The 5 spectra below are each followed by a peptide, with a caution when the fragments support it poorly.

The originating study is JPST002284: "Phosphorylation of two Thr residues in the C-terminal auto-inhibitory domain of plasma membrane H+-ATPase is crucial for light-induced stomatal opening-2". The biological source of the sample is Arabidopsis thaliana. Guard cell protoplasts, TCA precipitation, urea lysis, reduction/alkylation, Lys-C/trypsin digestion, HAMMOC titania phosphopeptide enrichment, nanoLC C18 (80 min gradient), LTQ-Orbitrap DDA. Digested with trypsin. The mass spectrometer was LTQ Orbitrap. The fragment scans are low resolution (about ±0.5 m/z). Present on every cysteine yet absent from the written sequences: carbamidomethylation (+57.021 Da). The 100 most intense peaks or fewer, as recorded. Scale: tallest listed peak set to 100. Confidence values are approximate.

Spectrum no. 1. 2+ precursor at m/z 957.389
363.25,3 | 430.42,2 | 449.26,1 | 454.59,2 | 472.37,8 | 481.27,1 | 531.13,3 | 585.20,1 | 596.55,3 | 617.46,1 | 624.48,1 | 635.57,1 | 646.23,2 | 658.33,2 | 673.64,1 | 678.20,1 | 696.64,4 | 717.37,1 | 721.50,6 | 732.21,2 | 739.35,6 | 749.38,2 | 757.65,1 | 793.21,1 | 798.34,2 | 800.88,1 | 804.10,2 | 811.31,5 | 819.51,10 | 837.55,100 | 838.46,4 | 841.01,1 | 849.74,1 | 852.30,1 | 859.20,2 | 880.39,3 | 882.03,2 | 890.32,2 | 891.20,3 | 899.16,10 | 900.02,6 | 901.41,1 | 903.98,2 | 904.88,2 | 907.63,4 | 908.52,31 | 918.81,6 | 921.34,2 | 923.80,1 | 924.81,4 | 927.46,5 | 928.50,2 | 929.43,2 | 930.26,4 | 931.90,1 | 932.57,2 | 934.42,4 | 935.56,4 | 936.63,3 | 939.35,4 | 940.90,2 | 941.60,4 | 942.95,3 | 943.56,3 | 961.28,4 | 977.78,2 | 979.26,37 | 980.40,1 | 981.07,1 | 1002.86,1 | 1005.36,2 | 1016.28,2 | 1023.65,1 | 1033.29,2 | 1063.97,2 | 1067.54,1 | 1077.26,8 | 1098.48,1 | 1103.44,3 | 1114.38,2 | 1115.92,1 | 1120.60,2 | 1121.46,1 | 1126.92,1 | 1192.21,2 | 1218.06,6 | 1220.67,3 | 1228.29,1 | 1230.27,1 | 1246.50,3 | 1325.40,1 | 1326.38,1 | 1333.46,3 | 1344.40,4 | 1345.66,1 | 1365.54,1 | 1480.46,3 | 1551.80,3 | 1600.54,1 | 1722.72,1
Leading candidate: SQFAFDDS(ph)VPST(ph)PLSR, probability 60%; or SQFAFDDS(ph)VPS(ph)TPLSR, probability 35%
Assignments under the best match:
472.37,y4
837.55,y7 +PST(ph)
1103.44,y9 +S(ph)V
1333.46,y11 +DD
1480.46,y12 +F
1551.80,y13 +A
363.25,b3 +SQF
811.31,b7
1077.26,b9 +S(ph)V
739.35,y7-H3PO4
819.51,y7-H2O
880.39,b8-H3PO4
961.28,b8-NH3
979.26,b9-H3PO4
1344.40,b12-H3PO4
908.52,precursor-H3PO4(2+)
980.40,b9-H3PO4 13C

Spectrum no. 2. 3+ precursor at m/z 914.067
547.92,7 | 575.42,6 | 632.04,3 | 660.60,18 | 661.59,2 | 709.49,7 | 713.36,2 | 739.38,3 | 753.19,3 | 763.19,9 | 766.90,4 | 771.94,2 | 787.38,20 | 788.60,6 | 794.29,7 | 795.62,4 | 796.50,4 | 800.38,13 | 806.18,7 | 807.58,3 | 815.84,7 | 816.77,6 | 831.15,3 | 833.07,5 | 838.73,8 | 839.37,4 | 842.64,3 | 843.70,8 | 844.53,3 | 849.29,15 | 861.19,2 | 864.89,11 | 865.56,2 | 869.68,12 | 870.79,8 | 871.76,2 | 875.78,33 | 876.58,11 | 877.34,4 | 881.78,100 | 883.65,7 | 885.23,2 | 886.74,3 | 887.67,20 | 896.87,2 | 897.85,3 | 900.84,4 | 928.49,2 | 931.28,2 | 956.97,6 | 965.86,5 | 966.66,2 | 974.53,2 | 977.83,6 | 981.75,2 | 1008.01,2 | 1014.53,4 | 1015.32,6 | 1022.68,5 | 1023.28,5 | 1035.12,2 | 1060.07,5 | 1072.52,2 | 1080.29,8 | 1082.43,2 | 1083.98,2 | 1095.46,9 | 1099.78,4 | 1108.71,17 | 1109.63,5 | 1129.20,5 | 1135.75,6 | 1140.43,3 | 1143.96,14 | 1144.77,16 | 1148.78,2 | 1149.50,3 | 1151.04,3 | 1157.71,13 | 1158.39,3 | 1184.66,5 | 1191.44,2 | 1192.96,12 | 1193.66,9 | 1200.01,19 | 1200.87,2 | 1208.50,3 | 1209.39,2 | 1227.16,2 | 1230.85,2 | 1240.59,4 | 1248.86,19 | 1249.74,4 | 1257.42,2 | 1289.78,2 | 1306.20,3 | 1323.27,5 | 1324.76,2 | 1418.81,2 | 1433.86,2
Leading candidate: ILEAGNDS(ph)TENVGS(ph)VGHIPDLESAR, probability 80%; or ILEAGNDST(ph)ENVGS(ph)VGHIPDLESAR, probability 20%
Assignments under the best match:
575.42,y5
787.38,y7 +PD
1193.66,y11
1157.71,y21(2+)
1192.96,y22(2+) +A
713.36,b7
660.60,y13-H3PO4(2+)
1080.29,y20-H3PO4(2+)
1108.71,y21-H3PO4(2+)
1143.96,y22-H3PO4(2+)
928.49,b18-H3PO4(2+)
881.78,precursor-H3PO4(3+)

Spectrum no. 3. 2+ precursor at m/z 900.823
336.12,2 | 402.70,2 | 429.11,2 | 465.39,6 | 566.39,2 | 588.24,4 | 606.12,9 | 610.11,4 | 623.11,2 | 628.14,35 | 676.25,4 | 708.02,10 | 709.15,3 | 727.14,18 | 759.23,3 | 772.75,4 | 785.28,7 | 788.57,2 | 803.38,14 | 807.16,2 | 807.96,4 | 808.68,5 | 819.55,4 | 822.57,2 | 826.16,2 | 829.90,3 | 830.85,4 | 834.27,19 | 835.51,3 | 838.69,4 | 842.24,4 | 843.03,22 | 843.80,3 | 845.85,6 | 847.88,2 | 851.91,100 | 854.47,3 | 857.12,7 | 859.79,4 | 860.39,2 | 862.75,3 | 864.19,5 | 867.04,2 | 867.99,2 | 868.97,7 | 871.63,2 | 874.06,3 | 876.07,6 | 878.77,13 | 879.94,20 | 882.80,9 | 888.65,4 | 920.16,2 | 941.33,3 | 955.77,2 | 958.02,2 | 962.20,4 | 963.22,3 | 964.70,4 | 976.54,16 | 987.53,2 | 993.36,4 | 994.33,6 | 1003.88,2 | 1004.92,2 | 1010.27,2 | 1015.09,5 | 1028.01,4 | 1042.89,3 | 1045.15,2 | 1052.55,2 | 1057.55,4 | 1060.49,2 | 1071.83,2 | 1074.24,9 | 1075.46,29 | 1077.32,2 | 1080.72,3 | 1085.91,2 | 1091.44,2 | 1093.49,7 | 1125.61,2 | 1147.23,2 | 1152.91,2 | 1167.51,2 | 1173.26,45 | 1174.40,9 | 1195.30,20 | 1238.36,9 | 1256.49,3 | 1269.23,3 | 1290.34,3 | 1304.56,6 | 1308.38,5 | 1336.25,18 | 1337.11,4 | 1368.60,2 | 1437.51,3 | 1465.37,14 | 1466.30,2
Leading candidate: TFDELS(ph)DGEVYEDSD, probability 60%; or TFDELSDGEVYEDS(ph)D, probability 40%
Assignments under the best match:
628.14,y5
727.14,y6 +V
1195.30,y10
606.12,b5
1074.24,b9
1173.26,b10 +V
1336.25,b11 +Y
1465.37,b12 +E
610.11,y5-H2O
1290.34,y11-H2O
588.24,b5-H2O
1075.46,b10-H3PO4
1238.36,b11-H3PO4
851.91,precursor-H3PO4(2+)
1174.40,b10 13C
1337.11,b11 13C
1466.30,b12 13C

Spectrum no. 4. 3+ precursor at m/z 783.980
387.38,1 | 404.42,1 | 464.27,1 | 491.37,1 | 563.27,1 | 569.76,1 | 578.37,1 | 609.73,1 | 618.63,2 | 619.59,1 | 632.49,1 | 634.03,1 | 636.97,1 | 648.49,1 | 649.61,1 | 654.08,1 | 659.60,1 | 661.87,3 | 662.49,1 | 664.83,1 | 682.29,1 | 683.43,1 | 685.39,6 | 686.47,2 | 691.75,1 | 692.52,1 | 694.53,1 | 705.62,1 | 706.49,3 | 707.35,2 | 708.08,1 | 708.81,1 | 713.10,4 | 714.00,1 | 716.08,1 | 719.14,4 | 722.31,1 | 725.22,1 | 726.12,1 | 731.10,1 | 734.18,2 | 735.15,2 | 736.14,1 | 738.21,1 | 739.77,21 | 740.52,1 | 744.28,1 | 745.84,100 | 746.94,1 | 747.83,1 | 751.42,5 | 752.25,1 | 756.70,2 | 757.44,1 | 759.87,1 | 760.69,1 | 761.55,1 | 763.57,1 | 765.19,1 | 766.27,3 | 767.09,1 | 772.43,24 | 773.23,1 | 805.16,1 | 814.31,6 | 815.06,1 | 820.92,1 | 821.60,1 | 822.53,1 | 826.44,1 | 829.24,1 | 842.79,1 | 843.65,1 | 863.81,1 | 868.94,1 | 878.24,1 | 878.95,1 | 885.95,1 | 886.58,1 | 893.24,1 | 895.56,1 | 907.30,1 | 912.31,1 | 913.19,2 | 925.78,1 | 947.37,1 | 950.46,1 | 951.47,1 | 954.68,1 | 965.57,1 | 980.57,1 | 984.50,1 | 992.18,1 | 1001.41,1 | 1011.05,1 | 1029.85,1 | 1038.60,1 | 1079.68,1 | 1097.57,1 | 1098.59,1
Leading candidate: QFS(ph)HGHSS(ph)PKFEDGASSAGTR, probability 65%; or QFS(ph)HGHS(ph)SPKFEDGASSAGTR, probability 15%; or QFSHGHS(ph)S(ph)PKFEDGASSAGTR, probability 10%
Assignments under the best match:
706.49,y8
661.87,y13(2+)
739.77,y15-H3PO4(2+)
707.35,y8 13C

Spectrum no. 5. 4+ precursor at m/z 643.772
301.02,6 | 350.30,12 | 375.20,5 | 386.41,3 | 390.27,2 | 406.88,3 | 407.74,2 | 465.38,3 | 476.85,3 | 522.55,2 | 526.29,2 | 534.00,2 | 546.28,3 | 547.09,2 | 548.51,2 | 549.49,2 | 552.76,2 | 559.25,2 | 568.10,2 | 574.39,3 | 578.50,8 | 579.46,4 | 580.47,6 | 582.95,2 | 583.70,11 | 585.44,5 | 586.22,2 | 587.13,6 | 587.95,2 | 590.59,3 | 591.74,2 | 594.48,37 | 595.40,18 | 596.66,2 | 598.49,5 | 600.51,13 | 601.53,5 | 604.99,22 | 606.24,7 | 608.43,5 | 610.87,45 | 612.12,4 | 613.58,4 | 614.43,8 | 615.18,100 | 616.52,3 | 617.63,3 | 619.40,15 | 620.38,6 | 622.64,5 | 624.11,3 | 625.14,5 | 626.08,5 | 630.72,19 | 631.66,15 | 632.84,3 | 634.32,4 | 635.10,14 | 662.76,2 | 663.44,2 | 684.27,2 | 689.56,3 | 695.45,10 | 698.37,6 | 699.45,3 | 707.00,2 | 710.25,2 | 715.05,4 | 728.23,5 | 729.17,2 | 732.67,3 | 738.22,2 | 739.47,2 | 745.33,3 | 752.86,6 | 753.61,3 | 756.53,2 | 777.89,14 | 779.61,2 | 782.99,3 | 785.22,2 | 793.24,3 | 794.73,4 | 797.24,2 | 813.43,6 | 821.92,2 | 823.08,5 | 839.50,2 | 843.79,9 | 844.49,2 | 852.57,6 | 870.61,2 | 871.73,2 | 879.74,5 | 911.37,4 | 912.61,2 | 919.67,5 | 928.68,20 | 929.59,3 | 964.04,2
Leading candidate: QLSTREDGT(ph)DDDDDDDVPISKR, probability 80%; or QLS(ph)TREDGTDDDDDDDVPISKR, probability 15%
Assignments under the best match:
600.51,y5
350.30,y6(2+) +V
695.45,y12(2+)
843.79,y14(2+) +T(ph)D
777.89,y20(3+)
619.40,precursor-H3PO4(4+)
601.53,y5 13C